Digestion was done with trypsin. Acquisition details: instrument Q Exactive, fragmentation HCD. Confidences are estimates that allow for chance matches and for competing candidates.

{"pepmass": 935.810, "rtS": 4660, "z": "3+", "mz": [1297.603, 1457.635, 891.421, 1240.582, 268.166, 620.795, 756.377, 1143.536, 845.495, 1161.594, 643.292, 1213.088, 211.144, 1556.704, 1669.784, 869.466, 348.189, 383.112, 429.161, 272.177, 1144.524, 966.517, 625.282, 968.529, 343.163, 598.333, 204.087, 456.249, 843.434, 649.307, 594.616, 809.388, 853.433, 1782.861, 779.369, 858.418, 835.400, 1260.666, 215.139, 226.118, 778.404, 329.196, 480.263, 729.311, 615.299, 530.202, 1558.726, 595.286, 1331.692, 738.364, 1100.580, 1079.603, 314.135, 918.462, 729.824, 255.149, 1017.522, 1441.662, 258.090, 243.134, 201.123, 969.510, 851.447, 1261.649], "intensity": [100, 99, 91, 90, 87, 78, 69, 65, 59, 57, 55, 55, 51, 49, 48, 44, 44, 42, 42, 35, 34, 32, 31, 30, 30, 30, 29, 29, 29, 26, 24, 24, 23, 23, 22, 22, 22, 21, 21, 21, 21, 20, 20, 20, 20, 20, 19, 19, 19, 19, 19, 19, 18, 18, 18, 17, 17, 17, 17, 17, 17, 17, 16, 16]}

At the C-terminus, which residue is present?
K, that is, lysine.

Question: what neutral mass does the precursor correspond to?
Evaluating 3 × (m/z − 1.00728) gives 2804.408 Da.

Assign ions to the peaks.
348.189 y4, 598.333 y6 +HI, 858.418 y8 +ME, 1143.536 y11 +PGM, 1240.582 y12 +P, 620.795 y12++, 1297.603 y13 +G, 649.307 y13++, 1457.635 y14 +C(cam), 729.311 y14++, 1556.704 y15 +V, 1669.784 y16 +L, 835.400 y16++, 1782.861 y17 +I, 1213.088 y23++, 268.166 b3 +GLP, 314.135 internal-PTD, 429.161 internal-PTDD, 643.292 internal-PTDDTL

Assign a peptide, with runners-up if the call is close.
1. GLPLPTDDTLILVC(cam)GPPGMMEHISGGK [90%]

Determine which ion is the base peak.
Assignment for m/z 1297.603: y13, i.e. the last 13 residues (GPPGMMEHISGGK), charge 1+.